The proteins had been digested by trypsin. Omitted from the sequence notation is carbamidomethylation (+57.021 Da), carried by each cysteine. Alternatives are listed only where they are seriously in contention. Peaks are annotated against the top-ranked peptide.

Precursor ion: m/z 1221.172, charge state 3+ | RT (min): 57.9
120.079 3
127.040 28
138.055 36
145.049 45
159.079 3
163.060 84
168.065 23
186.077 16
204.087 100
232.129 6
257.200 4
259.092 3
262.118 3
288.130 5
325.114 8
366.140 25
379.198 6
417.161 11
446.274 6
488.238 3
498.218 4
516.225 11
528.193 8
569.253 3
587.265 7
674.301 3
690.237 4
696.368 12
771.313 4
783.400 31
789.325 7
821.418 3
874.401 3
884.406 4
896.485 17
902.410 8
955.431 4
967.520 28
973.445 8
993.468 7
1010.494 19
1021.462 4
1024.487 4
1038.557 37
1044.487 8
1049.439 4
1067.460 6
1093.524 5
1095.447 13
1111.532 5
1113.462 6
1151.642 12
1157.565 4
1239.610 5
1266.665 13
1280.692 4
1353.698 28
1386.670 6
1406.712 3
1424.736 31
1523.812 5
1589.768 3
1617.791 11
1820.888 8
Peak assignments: 232.13 is y2 | 379.20 is y3 | 821.42 is y7 | 1010.49 is b9 | 1111.53 is b10 | 1239.61 is b11 | 1386.67 is b12 | 993.47 is b9-17 | 1093.52 is b10-18 | 138.06 is ox HexNAc fragment | 168.07 is ox HexNAc-2H2O | 186.08 is ox HexNAc-H2O | 204.09 is ox HexNAc | 366.14 is ox HexHexNAc | 528.19 is ox Hex2HexNAc | 1617.79 is Y0 | 1820.89 is Y1 | 120.08 is immonium F
Potential peptides:
1) AYTINSFNVTQFNV plus an N-glycan near 2044 Da; its composition is open | 90%